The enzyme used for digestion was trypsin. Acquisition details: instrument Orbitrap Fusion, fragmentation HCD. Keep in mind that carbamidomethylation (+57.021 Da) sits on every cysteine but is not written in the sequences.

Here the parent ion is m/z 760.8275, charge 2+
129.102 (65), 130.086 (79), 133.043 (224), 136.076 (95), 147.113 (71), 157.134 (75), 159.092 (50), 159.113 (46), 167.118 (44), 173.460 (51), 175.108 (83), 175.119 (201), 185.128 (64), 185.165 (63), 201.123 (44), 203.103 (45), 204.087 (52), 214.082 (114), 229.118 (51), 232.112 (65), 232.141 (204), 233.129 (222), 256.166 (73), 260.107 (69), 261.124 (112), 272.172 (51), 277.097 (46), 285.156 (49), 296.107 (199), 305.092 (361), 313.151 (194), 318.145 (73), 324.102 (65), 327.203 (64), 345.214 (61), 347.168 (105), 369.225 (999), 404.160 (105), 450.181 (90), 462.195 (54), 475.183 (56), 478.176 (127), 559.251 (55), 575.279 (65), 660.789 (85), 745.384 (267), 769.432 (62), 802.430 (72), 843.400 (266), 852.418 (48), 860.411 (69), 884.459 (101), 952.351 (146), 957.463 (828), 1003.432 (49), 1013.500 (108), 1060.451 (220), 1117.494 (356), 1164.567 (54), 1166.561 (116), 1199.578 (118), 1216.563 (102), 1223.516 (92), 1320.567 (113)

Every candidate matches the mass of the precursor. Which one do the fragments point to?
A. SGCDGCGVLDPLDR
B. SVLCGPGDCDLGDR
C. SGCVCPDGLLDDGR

Final answer: C, SGCVCPDGLLDDGR.

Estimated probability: 99%
Ions assigned: {"175.119": "y1+ +R", "232.141": "y2+ +G", "347.168": "y3+ +D", "462.195": "y4+ +D", "575.279": "y5+ +L", "745.384": "y7+ +GL", "860.411": "y8+ +D", "957.463": "y9+ +P", "1117.494": "y10+ +C", "559.251": "y10++", "1216.563": "y11+ +V", "305.092": "b3+ +SGC", "404.160": "b4+ +V", "277.097": "a3+", "133.043": "imm C(cam)"}